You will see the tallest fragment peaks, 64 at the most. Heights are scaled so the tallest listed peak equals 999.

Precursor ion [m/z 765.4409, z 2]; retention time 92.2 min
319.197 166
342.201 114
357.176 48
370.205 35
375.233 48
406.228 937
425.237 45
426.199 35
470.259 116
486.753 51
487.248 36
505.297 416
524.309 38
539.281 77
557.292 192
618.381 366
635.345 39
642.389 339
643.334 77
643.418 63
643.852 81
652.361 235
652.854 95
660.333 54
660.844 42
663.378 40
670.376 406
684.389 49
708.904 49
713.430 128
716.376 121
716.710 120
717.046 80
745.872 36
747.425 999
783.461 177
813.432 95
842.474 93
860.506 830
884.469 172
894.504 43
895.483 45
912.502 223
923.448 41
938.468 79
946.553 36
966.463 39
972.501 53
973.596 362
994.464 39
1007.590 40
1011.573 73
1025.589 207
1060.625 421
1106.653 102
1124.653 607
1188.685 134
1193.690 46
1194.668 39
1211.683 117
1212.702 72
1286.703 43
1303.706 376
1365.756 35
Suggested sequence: LLDQSLLEIVSTAK
Confidence: firm, 99%
Mods: none
Elemental formula: C68H120N16O23
Theoretical neutral mass: 1528.8712 Da
Precursor error: -2.6 ppm
Matched intensity: 76%
Cleavages seen: 11 of 13
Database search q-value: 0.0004
Assignments:
319.197 166 y3
342.201 114 b3
357.176 48 int. LDQ
370.205 35 ?
375.233 48 ?
406.228 937 y4
425.237 45 ?
426.199 35 ?
470.259 116 b4
486.753 51 ?
487.248 36 ?
505.297 416 y5
524.309 38 ?
539.281 77 b5-H2O
557.292 192 b5
618.381 366 y6
635.345 39 ?
642.389 339 ?
643.334 77 ?
643.418 63 ?
643.852 81 y12-NH3^2
652.361 235 y12^2
652.854 95 ?
660.333 54 ?
660.844 42 ?
663.378 40 ?
670.376 406 b6
684.389 49 ?
708.904 49 y13^2
713.430 128 ?
716.376 121 ?
716.710 120 ?
717.046 80 ?
745.872 36 ?
747.425 999 y7
783.461 177 b7
813.432 95 ?
842.474 93 ?
860.506 830 y8
884.469 172 ?
894.504 43 ?
895.483 45 b8-NH3
912.502 223 b8
923.448 41 ?
938.468 79 ?
946.553 36 ?
966.463 39 ?
972.501 53 ?
973.596 362 y9
994.464 39 ?
1007.590 40 ?
1011.573 73 ?
1025.589 207 b9
1060.625 421 y10
1106.653 102 b10-H2O
1124.653 607 b10
1188.685 134 y11
1193.690 46 ?
1194.668 39 b11-NH3
1211.683 117 b11
1212.702 72 ?
1286.703 43 ?
1303.706 376 y12
1365.756 35 b13-H2O

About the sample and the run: The protein sample was treated with trypsin for digestion. Fragmentation: CID; instrument: LTQ Orbitrap Velos.